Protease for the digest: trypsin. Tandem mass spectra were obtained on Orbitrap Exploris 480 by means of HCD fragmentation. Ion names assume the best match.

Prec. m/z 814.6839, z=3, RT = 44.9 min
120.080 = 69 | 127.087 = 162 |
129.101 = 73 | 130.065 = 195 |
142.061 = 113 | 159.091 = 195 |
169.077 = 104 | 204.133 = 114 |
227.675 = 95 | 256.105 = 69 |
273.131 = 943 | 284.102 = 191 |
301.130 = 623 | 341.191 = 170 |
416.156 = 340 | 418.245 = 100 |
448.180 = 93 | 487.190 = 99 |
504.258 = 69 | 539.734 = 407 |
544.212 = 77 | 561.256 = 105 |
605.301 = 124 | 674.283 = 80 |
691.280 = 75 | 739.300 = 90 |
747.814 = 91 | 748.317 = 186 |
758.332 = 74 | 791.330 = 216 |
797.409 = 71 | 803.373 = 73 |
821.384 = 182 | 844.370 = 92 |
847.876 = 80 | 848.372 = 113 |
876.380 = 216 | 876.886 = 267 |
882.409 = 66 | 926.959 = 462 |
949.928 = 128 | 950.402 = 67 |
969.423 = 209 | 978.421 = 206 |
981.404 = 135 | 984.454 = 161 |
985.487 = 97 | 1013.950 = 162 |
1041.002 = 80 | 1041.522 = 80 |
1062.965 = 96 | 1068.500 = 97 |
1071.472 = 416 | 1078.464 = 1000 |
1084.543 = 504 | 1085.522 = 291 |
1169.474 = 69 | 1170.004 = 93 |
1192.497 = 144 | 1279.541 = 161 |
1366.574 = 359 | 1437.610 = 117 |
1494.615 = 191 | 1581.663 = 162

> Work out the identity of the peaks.
1078.464 -> y9, 273.131 -> a2, 301.130 -> b2, 1071.472 -> y21^2, 539.734 -> y9^2, 1366.574 -> y12, 416.156 -> b3, 876.886 -> y17^2 iso1, 791.330 -> y15^2, 876.380 -> y17^2, 969.423 -> y19-H2O^2, 978.421 -> y19^2, 159.091 -> immonium W, 284.102 -> b2-NH3, 1494.615 -> y14, 748.317 -> b7, 821.384 -> y7, 341.191 -> y3, 1013.950 -> y20^2, 1581.663 -> y15, 1279.541 -> y11, 1192.497 -> y10, 981.404 -> y8, 949.928 -> y18^2, 605.301 -> y5, 1437.610 -> y13, 204.133 -> y2, 848.372 -> y16^2 iso1, 487.190 -> b4, 1062.965 -> y21-NH3^2, 844.370 -> b8-NH3, 747.814 -> y14^2, 739.300 -> y14-NH3^2, 847.876 -> y16^2, 544.212 -> b5, 691.280 -> b6, 129.101 -> y1-H2O, 803.373 -> y7-H2O, 504.258 -> y4, 120.080 -> immonium F

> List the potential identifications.
NWDAGFGLSGASSNPC(+57.02)SETYHGK [secure, 99%]

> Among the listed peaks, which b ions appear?
b2, b3, b4, b5, b6 and b7.

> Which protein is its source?
Carboxypeptidase A1 (CPA1, P15085), residues 256 to 278.

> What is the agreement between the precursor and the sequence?
Referenced to the computed m/z of 814.6854, the error is -1.8 ppm.

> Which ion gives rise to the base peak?
The signal at m/z 1078.464 is annotated y9: the last 9 residues (PCSETYHGK), charge 1+.